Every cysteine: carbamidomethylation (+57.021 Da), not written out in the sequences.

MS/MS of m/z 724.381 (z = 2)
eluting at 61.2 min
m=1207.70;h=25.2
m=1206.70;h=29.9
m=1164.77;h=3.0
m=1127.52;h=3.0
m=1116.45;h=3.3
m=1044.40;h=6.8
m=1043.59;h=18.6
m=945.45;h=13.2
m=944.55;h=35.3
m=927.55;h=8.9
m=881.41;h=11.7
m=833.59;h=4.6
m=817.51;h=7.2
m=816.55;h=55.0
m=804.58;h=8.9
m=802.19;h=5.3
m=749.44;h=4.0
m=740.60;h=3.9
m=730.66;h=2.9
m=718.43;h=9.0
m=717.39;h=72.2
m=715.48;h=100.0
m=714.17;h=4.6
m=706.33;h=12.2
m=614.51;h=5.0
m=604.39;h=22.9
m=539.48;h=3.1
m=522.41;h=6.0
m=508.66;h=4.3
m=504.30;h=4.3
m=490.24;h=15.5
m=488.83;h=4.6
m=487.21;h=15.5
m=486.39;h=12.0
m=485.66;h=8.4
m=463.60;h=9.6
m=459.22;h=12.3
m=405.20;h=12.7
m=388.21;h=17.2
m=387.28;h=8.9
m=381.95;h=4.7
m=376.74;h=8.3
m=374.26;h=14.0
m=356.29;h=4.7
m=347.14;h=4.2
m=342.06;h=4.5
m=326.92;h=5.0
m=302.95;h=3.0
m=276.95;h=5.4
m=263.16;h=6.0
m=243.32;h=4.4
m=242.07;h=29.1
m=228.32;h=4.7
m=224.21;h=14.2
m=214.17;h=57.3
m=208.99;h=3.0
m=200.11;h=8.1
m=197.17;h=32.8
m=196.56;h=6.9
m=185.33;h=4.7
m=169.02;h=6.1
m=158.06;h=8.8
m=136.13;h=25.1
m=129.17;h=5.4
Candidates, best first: {"QIYVQVIDDAAGR": "99%"}
Molecular formula: C63H102N18O21 | Calculated mass: 1446.7467 Da | Cleavages seen: 6 of 12 | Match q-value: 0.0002
Peak assignments: immonium Y (136.13); y_1-NH3 (158.06); a_2 or y_2-H2O (214.17); b_2-H2O (224.21); b_2 (242.07); y_4-H2O (356.29); y_4 (374.26); b_3-H2O (387.28); b_3-NH3 (388.21); b_3 (405.20); b_4-H2O (486.39); b_4-NH3 (487.21); b_4 (504.30); y_10^2 (522.41); y_6 or a_5 (604.39); b_5-H2O (614.51); precursor-H2O^2 (715.48); y_7 (717.39); y_7+i (718.43); y_8 (816.55); y_8+i (817.51); y_9-NH3 (927.55); y_9 (944.55); y_9+i (945.45); y_10 (1043.59); y_10+i (1044.40); b_10-H2O (1127.52); y_11 (1206.70); y_11+i (1207.70)

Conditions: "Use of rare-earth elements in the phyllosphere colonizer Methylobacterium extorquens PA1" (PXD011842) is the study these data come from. The sample material stems from Methylorubrum extorquens PA1. Recorded for this sample: strain: PA1; material: bacterial cells. Digestion of the proteins employed trypsin. The mass spectrometer used was Orbitrap Fusion, with HCD as the fragmentation method. Fragment m/z values are accurate only to about 0.5.